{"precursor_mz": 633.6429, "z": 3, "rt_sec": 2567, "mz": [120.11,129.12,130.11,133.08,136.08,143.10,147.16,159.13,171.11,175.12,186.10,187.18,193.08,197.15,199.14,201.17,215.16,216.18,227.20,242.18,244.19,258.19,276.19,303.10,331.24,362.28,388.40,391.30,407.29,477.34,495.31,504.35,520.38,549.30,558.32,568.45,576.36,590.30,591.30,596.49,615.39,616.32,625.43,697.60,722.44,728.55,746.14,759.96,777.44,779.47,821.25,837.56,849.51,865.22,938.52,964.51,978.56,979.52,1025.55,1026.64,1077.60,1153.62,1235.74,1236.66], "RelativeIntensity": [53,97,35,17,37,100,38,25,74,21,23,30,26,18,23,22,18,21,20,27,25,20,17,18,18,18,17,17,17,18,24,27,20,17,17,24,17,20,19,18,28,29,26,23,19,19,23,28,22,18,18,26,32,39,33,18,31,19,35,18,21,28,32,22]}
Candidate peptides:
1. AVGYDSAGTVEC(cam)LVDSKK - confident
Modified residues: carbamidomethylation on C12; Matched intensity: 39%; Backbone bonds with an ion: 11 of 17; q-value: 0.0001; Source protein: Uncharacterized protein (A0A913YFW5); Species: Exaiptasia diaphana; Precursor neutral mass: 1897.907 Da
Peak labels:
129.12 → y1-H2O
136.08 → Imm-Y
143.10 → a2
147.16 → y1
171.11 → b2
258.19 → y2-NH3
362.28 → y3
391.30 → b4
477.34 → y4
558.32 → y15^3 or y5-H2O
576.36 → y5
697.60 → y13^2
849.51 → y7
865.22 → y16^2
978.56 → y8
979.52 → y8+i
1077.60 → y9
1235.74 → y11
1236.66 → y11+i

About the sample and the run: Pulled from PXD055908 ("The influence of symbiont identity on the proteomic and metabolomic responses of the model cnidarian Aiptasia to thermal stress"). The sample analysed here came from Exaiptasia diaphana. Experimental condition: material: host tissue fraction (symbionts removed). Digestion of the proteins employed trypsin. Recorded with HCD fragmentation (instrument: Orbitrap Fusion Lumos). The fragment scans are low resolution (about ±0.5 m/z).